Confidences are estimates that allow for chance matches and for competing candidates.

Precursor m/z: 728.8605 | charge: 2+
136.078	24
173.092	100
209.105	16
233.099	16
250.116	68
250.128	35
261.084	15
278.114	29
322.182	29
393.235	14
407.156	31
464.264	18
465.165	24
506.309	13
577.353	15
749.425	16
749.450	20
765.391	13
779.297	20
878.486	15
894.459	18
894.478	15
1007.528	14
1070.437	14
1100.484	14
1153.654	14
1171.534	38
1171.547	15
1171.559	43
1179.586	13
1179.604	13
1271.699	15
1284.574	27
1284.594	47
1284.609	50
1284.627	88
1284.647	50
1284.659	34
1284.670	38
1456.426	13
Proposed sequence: NYEETAAALHALPG
Confidence in the match: probable
Formula: C64H97N17O22; Calculated mass: 1455.6994 Da; Precursor mass error: +4.8 ppm; Protein match: Transforming growth factor beta activator LRRC33 (NRROS, Q86YC3); Location: 120-133; Measured neutral mass: 1455.706 Da; Order not fixed by the main ion series: N1-Y2, E4-A6, A7-H10, P13-G14
Marked peaks:
136.078	24 "immonium Y"
173.092	100 "y2"
209.105	16 "?"
233.099	16 "?"
250.116	68 "a2"
250.128	35 "?"
261.084	15 "b2-NH3"
278.114	29 "b2"
322.182	29 "?"
393.235	14 "?"
407.156	31 "b3"
464.264	18 "?"
465.165	24 "?"
506.309	13 "?"
577.353	15 "?"
749.425	16 "y8"
749.450	20 "?"
765.391	13 "?"
779.297	20 "?"
878.486	15 "?"
894.459	18 "?"
894.478	15 "?"
1007.528	14 "?"
1070.437	14 "?"
1100.484	14 "b10"
1153.654	14 "?"
1171.534	38 "b11"
1171.547	15 "?"
1171.559	43 "?"
1179.586	13 "?"
1179.604	13 "y12"
1271.699	15 "?"
1284.574	27 "?"
1284.594	47 "?"
1284.609	50 "?"
1284.627	88 "b12"
1284.647	50 "?"
1284.659	34 "?"
1284.670	38 "?"
1456.426	13 "?"

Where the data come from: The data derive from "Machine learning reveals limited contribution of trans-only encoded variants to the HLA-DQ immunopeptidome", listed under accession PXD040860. The sample derives from Homo sapiens. Experimental condition: run type: fraction series; strain: IHW09090; material: HLA-homozygous B lymphoblastoid cells; medium: RPMI with 15% fetal bovine serum and sodium pyruvate; extract: HLA-DQ-bound peptides (SPVL3 antibody affinity eluate); fraction: RP-HPLC fraction 21. Peptides analyzed as is, no protease digest. The experiment used TripleTOF 5600 as its mass spectrometer.